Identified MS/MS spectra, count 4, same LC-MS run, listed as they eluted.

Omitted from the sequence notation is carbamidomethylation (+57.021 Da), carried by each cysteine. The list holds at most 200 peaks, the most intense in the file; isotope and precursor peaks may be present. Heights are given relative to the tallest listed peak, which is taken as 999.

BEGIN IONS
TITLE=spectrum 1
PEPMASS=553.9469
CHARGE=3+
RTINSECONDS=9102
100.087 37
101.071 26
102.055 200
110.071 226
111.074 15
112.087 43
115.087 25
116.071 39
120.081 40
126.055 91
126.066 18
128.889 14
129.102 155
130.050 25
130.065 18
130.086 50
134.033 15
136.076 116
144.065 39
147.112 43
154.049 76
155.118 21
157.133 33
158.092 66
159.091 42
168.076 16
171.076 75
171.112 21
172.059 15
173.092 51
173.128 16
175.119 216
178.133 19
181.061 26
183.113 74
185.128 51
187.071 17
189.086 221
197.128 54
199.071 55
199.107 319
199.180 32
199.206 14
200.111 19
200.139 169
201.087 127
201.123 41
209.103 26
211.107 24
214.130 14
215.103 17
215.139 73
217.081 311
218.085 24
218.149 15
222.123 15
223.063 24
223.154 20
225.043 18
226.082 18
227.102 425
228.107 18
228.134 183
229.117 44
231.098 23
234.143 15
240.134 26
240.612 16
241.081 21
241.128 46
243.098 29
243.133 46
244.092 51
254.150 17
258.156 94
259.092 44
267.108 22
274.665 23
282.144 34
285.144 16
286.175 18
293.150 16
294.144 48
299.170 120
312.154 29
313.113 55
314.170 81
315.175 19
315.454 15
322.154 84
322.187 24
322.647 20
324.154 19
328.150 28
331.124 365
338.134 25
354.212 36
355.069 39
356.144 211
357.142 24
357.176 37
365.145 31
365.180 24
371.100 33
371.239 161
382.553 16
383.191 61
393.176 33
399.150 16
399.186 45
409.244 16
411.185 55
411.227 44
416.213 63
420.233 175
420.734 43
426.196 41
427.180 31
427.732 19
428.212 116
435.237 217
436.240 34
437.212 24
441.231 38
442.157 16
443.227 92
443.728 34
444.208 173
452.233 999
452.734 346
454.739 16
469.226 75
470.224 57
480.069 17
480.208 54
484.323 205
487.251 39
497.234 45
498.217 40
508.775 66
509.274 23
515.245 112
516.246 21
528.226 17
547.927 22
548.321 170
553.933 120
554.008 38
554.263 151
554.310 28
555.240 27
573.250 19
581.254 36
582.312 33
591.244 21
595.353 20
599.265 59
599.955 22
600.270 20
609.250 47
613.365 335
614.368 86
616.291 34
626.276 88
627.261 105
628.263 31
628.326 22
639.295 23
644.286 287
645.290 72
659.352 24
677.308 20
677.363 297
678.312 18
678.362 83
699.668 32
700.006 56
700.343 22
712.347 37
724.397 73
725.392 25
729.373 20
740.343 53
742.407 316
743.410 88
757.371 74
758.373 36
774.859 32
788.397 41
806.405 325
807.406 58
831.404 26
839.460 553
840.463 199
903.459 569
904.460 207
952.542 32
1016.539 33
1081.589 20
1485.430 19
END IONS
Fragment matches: y1+ at 175.119 | y2+ at 322.154 | y3+ at 435.237 | y4+ at 548.321 | y4++ at 274.665 | y5+ at 677.363 | y6+ at 806.405 | y7+ at 903.459 | y7++ at 452.233 | y8+ at 1016.539 | y8++ at 508.775 | b2+ at 217.081 | b3+ at 331.124 | b4+ at 444.208 | b5+ at 515.245 | b6+ at 644.286 | b7+ at 757.371 | y1-NH3+ at 158.092 | y2-CH4SO+ at 258.156 | y3-CH4SO+ at 371.239 | y4-CH4SO+ at 484.323 | y5-CH4SO+ at 613.365 | y5-H2O+ at 659.352 | y6-CH4SO+ at 742.407 | y6-H2O+ at 788.397 | y7-CH4SO+ at 839.460 | y7-CH4SO++ at 420.233 | y7-H2O++ at 443.227 | y8-CH4SO+ at 952.542 | y9-CH4SO+ at 1081.589 | b2-H2O+ at 199.071 | b3-H2O+ at 313.113 | b4-H2O+ at 426.196 | b4-NH3+ at 427.180 | b5-H2O+ at 497.234 | b5-NH3+ at 498.217 | b6-H2O+ at 626.276 | b6-NH3+ at 627.261 | b7-NH3+ at 740.343 | a2+ at 189.086 | a4+ at 416.213 | a5+ at 487.251 | a6+ at 616.291 | a7+ at 729.373 | int. LA-CO at 157.133 | int. AE-CO at 173.092 | int. LA at 185.128 | int. PE-CO at 199.107 | int. NL-CO at 200.139 | int. AE at 201.087 | int. EI-CO at 215.139 | int. EN-H2O at 226.082 | int. PE at 227.102 | int. NL at 228.134 | int. EE-CO at 231.098 | int. EE-H2O at 241.081 | int. EI at 243.133 | int. EN at 244.092 | int. EE at 259.092 | int. NLA at 299.170 | int. LAE at 314.170 | int. PEE-H2O at 338.134 | int. PEE at 356.144 | int. ENL at 357.176 | int. ENLA at 428.212 | int. EIPE at 469.226 | int. PEEIL at 582.312 | immonium E at 102.055 | immonium R-NH3 at 112.087 | int. PE-CO isotope at 200.111 | b2+ isotope at 218.085 | int. PE isotope at 228.107 | int. LAE isotope at 315.175 | y7-CH4SO++ isotope at 420.734 | y3+ isotope at 436.240 | y7-H2O++ isotope at 443.728 | y7++ isotope at 452.734 | y8++ isotope at 509.274 | b5+ isotope at 516.246 | y5-CH4SO+ isotope at 614.368 | b6-NH3+ isotope at 628.263 | b6+ isotope at 645.290 | y5+ isotope at 678.362 | y6-CH4SO+ isotope at 743.410 | b7+ isotope at 758.373 | y6+ isotope at 807.406 | y7-CH4SO+ isotope at 840.463 | y7+ isotope at 904.460
Sequence: SENLAEIPEEILM(ox)R, probability 99%
Modifications: oxidation on M13; Chemical formula: C70H118N18O26S; Share of listed intensity explained: 74%; Backbone bonds with an ion: 12 of 13; Source protein: BMA-UNC-87, isoform b (Bma-unc-87, A0A5S6PJF5); Organism: Brugia malayi; Precursor neutral mass: 1658.819 Da; Order not fixed by the main ion series: S1-E2

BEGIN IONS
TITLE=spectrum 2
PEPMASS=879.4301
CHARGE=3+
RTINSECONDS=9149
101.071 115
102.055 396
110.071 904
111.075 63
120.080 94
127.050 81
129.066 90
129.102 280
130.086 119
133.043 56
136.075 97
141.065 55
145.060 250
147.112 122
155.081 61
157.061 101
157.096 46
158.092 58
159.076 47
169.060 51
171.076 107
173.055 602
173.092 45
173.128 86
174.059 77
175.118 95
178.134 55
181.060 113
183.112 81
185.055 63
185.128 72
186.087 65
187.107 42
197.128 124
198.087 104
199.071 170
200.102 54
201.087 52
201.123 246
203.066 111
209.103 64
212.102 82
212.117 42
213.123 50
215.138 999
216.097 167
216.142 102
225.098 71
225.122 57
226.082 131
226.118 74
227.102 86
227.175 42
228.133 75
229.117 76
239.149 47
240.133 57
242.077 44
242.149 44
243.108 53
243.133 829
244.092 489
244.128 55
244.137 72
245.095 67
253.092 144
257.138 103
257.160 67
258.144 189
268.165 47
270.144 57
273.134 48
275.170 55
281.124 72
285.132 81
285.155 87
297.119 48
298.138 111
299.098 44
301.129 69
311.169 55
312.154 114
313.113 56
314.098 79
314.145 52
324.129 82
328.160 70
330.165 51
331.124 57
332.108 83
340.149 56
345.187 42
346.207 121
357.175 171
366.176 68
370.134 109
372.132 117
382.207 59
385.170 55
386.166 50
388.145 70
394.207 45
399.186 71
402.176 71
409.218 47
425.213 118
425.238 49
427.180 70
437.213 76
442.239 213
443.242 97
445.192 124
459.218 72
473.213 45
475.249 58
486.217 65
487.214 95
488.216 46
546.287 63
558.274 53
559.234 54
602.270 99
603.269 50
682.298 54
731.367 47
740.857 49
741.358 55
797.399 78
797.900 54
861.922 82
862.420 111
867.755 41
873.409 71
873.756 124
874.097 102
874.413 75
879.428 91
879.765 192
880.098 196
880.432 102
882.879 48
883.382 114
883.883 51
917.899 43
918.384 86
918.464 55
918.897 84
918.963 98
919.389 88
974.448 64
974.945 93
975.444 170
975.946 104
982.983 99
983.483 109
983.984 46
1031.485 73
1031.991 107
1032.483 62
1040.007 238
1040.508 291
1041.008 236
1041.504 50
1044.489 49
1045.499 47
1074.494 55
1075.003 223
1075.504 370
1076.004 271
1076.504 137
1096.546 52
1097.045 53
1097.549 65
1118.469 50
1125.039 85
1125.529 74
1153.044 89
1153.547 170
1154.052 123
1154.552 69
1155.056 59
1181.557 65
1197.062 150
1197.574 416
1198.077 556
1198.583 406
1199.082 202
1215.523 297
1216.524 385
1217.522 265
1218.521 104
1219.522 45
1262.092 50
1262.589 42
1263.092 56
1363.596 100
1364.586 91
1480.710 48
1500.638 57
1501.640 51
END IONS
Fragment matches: y1+ at 147.112 | y2+ at 275.170 | y3+ at 346.207 | y4+ at 475.249 | y5+ at 546.287 | y7+ at 731.367 | y11+ at 1181.557 | y14+ at 1480.710 | y14++ at 740.857 | y15++ at 797.399 | y16++ at 861.922 | y17++ at 918.464 | y18++ at 982.983 | y19++ at 1040.007 | y20++ at 1096.546 | y22++ at 1197.574 | y23++ at 1262.092 | b2+ at 243.133 | b3+ at 330.165 | b4+ at 445.192 | b5+ at 558.274 | y1-H2O+ at 129.102 | y1-NH3+ at 130.086 | y2-H2O+ at 257.160 | y2-NH3+ at 258.144 | y19-NH3++ at 1031.485 | b2-H2O+ at 225.122 | b3-H2O+ at 312.154 | b4-H2O+ at 427.180 | a2+ at 215.138 | prec-NH3+++ at 873.756 | prec+++ at 879.428 | int. ESD-H2O at 314.098 | int. ANQ at 314.145 | int. DHA at 324.129 | int. ESD at 332.108 | int. INE at 357.175 | int. LDH at 366.176 | int. ANAE at 386.166 | int. ALDH at 437.213 | int. NELE at 486.217 | immonium Q at 101.071 | immonium E at 102.055 | immonium H at 110.071 | immonium H isotope at 111.075 | a2+ isotope at 216.142 | b2+ isotope at 244.137 | y14++ isotope at 741.358 | y15++ isotope at 797.900 | y16++ isotope at 862.420 | prec-NH3+++ isotope at 874.097 | prec+++ isotope at 879.765 | prec+++ 2nd isotope at 880.098 | prec+++ 3rd isotope at 880.432 | y17++ isotope at 918.963 | y18++ isotope at 983.483 | y18++ 2nd isotope at 983.984 | y19-NH3++ isotope at 1031.991 | y19++ isotope at 1040.508 | y19++ 2nd isotope at 1041.008 | y19++ 3rd isotope at 1041.504 | y20++ isotope at 1097.045 | y20++ 2nd isotope at 1097.549 | y22++ isotope at 1198.077 | y22++ 2nd isotope at 1198.583 | y22++ 3rd isotope at 1199.082 | y23++ isotope at 1262.589 | y23++ 2nd isotope at 1263.092
Sequence: LESDINELEIALDHANQANAEAQK, probability 90%
Modifications: none; Chemical formula: C110H178N32O43; Share of listed intensity explained: 45%; Backbone bonds with an ion: 17 of 23; Precursor neutral mass: 2635.268 Da; Order not fixed by the main ion series: A11-D13, H14-Q17, A18-N19

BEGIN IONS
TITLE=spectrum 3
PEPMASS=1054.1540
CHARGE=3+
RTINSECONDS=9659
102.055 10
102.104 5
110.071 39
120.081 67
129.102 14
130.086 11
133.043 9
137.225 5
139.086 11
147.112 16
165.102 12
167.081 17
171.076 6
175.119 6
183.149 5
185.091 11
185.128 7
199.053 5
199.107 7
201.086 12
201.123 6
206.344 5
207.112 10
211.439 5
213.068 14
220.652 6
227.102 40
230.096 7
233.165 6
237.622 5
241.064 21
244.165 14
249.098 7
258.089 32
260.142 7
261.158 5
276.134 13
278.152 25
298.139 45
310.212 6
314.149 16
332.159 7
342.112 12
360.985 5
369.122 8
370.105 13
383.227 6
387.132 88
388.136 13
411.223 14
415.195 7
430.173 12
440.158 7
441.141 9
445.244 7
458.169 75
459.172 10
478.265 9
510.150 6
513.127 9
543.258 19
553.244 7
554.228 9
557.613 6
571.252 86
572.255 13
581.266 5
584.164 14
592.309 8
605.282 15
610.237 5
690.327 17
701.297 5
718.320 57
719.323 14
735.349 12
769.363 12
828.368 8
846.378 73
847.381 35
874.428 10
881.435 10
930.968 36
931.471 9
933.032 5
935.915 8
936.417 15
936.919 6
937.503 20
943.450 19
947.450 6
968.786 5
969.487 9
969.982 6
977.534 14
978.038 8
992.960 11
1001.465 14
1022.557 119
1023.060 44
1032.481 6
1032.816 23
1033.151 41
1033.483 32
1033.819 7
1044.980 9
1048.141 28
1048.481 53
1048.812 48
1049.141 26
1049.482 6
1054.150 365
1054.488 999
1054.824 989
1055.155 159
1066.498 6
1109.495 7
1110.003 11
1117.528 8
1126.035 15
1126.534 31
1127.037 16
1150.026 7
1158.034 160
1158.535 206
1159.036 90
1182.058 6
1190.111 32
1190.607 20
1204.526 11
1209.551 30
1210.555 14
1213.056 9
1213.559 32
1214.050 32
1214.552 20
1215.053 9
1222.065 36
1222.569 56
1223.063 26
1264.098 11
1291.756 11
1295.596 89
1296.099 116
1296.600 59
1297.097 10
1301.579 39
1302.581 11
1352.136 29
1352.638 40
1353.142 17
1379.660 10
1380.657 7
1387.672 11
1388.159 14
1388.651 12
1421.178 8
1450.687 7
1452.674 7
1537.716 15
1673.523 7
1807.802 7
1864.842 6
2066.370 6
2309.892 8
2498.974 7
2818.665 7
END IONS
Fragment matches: y1+ at 147.112 | y2+ at 278.152 | y4+ at 478.265 | y5+ at 592.309 | y8+ at 943.450 | y10+ at 1209.551 | y10++ at 605.282 | y12+ at 1379.660 | y12++ at 690.327 | y13+ at 1450.687 | y14+ at 1537.716 | y14++ at 769.363 | y17++ at 935.915 | y21++ at 1158.034 | y22++ at 1222.065 | y23++ at 1295.596 | y24++ at 1352.136 | b2+ at 258.089 | b3+ at 387.132 | b4+ at 458.169 | b5+ at 571.252 | b6+ at 718.320 | b7+ at 846.378 | b19++ at 1044.980 | b20++ at 1109.495 | y1-H2O+ at 129.102 | y1-NH3+ at 130.086 | y2-H2O+ at 260.142 | y21-CH4SO++ at 1126.035 | y22-H2O++ at 1213.056 | y22-NH3++ at 1213.559 | b3-H2O+ at 369.122 | b4-H2O+ at 440.158 | b5-H2O+ at 553.244 | b7-H2O+ at 828.368 | a1+ at 133.043 | a2+ at 230.096 | a4+ at 430.173 | a5+ at 543.258 | prec-CH4SO+++ at 1032.816 | prec-H2O+++ at 1048.141 | prec+++ at 1054.150 | int. PS-H2O at 167.081 | int. PS at 185.091 | int. AL at 185.128 | int. PE-CO at 199.107 | int. EA at 201.086 | int. SI at 201.123 | int. PE at 227.102 | int. LF-CO at 233.165 | int. LF at 261.158 | int. FQ at 276.134 | int. PEA at 298.139 | int. PSF-H2O at 314.149 | int. PSF at 332.159 | int. PEAL at 411.223 | int. PSFL at 445.244 | immonium E at 102.055 | immonium H at 110.071 | immonium F at 120.081 | b3+ isotope at 388.136 | b4+ isotope at 459.172 | b5+ isotope at 572.255 | b6+ isotope at 719.323 | b7+ isotope at 847.381 | y17++ isotope at 936.417 | y17++ 2nd isotope at 936.919 | prec-CH4SO+++ isotope at 1033.151 | prec-CH4SO+++ 2nd isotope at 1033.483 | prec-CH4SO+++ 3rd isotope at 1033.819 | prec-H2O+++ isotope at 1048.481 | prec-H2O+++ 2nd isotope at 1048.812 | prec-H2O+++ 3rd isotope at 1049.141 | prec+++ isotope at 1054.488 | prec+++ 2nd isotope at 1054.824 | prec+++ 3rd isotope at 1055.155 | b20++ isotope at 1110.003 | y21-CH4SO++ isotope at 1126.534 | y21-CH4SO++ 2nd isotope at 1127.037 | y21++ isotope at 1158.535 | y21++ 2nd isotope at 1159.036 | y10+ isotope at 1210.555 | y22-NH3++ isotope at 1214.050 | y22-NH3++ 2nd isotope at 1214.552 | y22-NH3++ 3rd isotope at 1215.053 | y22++ isotope at 1222.569 | y22++ 2nd isotope at 1223.063 | y23++ isotope at 1296.099 | y23++ 2nd isotope at 1296.600 | y23++ 3rd isotope at 1297.097 | y24++ isotope at 1352.638 | y24++ 2nd isotope at 1353.142 | y12+ isotope at 1380.657
Sequence: CPEALFQPSFLGM(ox)ESAGIHESTYNSIMK, probability 99%
Modifications: oxidation on M13; Chemical formula: C138H210N34O45S3; Share of listed intensity explained: 85%; Backbone bonds with an ion: 17 of 27; Precursor neutral mass: 3159.440 Da; Order not fixed by the main ion series: C1-P2, P8-L11, G12-E14, G17-I18, S21-Y23, S25-I26

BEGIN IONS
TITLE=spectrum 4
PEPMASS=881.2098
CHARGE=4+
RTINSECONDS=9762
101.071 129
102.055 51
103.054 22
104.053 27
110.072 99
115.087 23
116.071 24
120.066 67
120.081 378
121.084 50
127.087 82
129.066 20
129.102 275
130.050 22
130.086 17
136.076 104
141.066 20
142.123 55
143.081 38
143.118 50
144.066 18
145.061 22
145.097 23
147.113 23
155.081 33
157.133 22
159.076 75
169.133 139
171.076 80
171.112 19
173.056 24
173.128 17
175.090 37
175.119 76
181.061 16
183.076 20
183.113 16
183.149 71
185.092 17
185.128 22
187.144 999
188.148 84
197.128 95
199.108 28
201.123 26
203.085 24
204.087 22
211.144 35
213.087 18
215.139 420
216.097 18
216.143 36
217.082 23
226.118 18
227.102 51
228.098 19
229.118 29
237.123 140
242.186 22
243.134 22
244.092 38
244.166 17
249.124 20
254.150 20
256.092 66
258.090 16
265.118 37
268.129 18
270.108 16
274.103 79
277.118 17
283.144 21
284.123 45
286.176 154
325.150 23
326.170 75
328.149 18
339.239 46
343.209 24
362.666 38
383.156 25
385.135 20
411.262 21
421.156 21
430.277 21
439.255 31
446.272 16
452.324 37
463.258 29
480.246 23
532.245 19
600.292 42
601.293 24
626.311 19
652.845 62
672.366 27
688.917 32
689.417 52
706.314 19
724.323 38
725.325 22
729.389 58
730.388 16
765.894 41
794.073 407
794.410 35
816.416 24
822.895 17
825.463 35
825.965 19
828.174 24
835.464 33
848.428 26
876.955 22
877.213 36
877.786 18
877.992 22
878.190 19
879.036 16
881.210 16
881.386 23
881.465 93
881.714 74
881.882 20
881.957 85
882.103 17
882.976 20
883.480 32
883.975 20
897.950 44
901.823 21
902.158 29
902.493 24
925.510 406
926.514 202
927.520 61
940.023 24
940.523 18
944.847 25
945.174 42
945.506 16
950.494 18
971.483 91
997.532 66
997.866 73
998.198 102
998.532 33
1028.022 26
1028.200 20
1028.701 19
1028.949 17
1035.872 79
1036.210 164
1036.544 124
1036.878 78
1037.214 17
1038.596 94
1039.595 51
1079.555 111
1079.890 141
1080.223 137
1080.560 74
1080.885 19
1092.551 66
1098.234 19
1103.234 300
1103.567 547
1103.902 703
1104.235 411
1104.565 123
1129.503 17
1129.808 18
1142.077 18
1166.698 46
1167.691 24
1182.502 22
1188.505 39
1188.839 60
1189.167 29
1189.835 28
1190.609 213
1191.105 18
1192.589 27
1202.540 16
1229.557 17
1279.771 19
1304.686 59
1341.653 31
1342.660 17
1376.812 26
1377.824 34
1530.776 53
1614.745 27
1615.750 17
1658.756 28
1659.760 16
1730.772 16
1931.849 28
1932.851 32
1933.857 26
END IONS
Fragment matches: y1+ at 175.119 | y4+ at 446.272 | y6+ at 672.366 | y7+ at 729.389 | y9+ at 925.510 | y9++ at 463.258 | y10+ at 1038.596 | y11+ at 1166.698 | y12+ at 1279.771 | y13++ at 688.917 | y16++ at 825.463 | y17++ at 882.976 | y26+++ at 901.823 | y27+++ at 944.847 | y29+++ at 997.532 | y30+++ at 1035.872 | y31+++ at 1079.555 | y32+++ at 1103.234 | b2+ at 215.139 | b3+ at 286.176 | b5+ at 532.245 | b16++ at 822.895 | b2-H2O+ at 197.128 | a2+ at 187.144 | prec-NH3++++ at 876.955 | prec++++ at 881.210 | int. PVG at 254.150 | int. DGT-H2O at 256.092 | int. GDP at 270.108 | int. DGT at 274.103 | int. GPE at 284.123 | int. DPI at 326.170 | int. PET at 328.149 | int. PIK at 339.239 | int. PIKI at 452.324 | int. PVGPE at 480.246 | immonium E at 102.055 | immonium M at 104.053 | a2+ isotope at 188.148 | b2+ isotope at 216.143 | y13++ isotope at 689.417 | y7+ isotope at 730.388 | y16++ isotope at 825.965 | prec-NH3++++ isotope at 877.213 | y17++ isotope at 883.480 | y17++ 2nd isotope at 883.975 | y26+++ isotope at 902.158 | y26+++ 2nd isotope at 902.493 | y9+ isotope at 926.514 | y9+ 2nd isotope at 927.520 | y27+++ isotope at 945.174 | y27+++ 2nd isotope at 945.506 | y29+++ isotope at 997.866 | y29+++ 2nd isotope at 998.198 | y29+++ 3rd isotope at 998.532 | y30+++ isotope at 1036.210 | y30+++ 2nd isotope at 1036.544 | y30+++ 3rd isotope at 1036.878 | y10+ isotope at 1039.595 | y31+++ isotope at 1079.890 | y31+++ 2nd isotope at 1080.223 | y31+++ 3rd isotope at 1080.560 | y32+++ isotope at 1103.567 | y32+++ 2nd isotope at 1103.902 | y32+++ 3rd isotope at 1104.235 | y11+ isotope at 1167.691
Sequence: TIAMDGTEGLVRGDEVIDTGDPIKIPVGPETLGR, probability 90%
Modifications: none; Chemical formula: C151H253N41O53S; Share of listed intensity explained: 55%; Backbone bonds with an ion: 18 of 33; Source protein: ATP synthase subunit beta (bma-atp-2, A0A0H5SQ34); Organism: Brugia malayi; Precursor neutral mass: 3520.810 Da; Order not fixed by the main ion series: T1-I2, G6-T7, G9-V16, T19-D21, P26-V27, P29-E30, T31-G33

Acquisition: Origin (species): Brugia malayi. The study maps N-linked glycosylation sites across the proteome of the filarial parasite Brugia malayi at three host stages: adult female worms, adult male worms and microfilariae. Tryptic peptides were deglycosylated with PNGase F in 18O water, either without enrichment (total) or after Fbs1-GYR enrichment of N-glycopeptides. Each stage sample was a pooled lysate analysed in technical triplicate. The sample: material: whole worms; time: adult male; treatment: PNGase F deglycosylation in 18O water; extract: total tryptic peptides (no enrichment). Cleaved with trypsin. Analysis was carried out on Q Exactive.